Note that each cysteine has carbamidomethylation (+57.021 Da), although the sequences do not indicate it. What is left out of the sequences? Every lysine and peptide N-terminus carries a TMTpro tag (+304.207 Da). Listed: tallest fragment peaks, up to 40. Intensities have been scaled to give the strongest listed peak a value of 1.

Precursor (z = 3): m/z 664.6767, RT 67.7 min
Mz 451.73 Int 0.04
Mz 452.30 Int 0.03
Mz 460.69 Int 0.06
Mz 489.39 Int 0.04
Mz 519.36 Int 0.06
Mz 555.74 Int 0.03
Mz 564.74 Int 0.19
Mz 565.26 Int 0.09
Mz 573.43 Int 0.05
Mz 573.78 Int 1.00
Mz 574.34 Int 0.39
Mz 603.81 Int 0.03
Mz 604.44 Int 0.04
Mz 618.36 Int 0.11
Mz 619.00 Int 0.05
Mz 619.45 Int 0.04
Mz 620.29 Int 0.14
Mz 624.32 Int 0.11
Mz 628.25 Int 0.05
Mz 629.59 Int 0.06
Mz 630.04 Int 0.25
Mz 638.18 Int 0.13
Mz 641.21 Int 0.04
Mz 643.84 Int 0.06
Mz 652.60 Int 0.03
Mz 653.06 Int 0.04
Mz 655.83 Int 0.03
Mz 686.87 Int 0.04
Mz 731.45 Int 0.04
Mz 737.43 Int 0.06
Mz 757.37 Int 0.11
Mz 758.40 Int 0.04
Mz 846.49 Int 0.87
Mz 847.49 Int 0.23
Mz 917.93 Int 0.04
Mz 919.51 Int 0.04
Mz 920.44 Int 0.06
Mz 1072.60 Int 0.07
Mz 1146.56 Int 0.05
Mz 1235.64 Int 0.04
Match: AIELDPEYHTALCR
Reliability: 99%
Chemical formula: C81[13C]7H139N21[15N]2O27S
Monoisotopic mass: 1991.0107 Da
Mass error: -1.2 ppm
Share of listed intensity explained: 66%
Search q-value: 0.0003
Organism: Streptomyces formicae
Residues whose order the peaks leave open: A1-I2, E3-L4, P6-E7, A11-R14
Labelled peaks: y(9)²⁺ 573.78, b(5) 846.49, b(5) iso1 847.49, y(9)-H2O²⁺ 564.74, y(5) 620.29, y(6) 757.37, b(3) or b(8)²⁺ 618.36, b(7) 1072.60, y(7) 920.44, b(10)²⁺ 737.43, y(7)²⁺ 460.69, y(4) 519.36, y(9) 1146.56, b(9)²⁺ 686.87, y(6) iso1 758.40, b(4) 731.45, y(7)-H2O²⁺ 451.73, b(2) 489.39, b(8) 1235.64

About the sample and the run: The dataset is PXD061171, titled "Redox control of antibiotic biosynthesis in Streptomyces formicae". The sample analysed here came from Streptomyces formicae. Recorded for this sample: material: whole-cell biomass; medium: SFM agar; time: 5 days growth. Digestion enzyme: trypsin. Fragmentation: CID; instrument: Orbitrap Eclipse. Fragment tolerance: 0.5 m/z.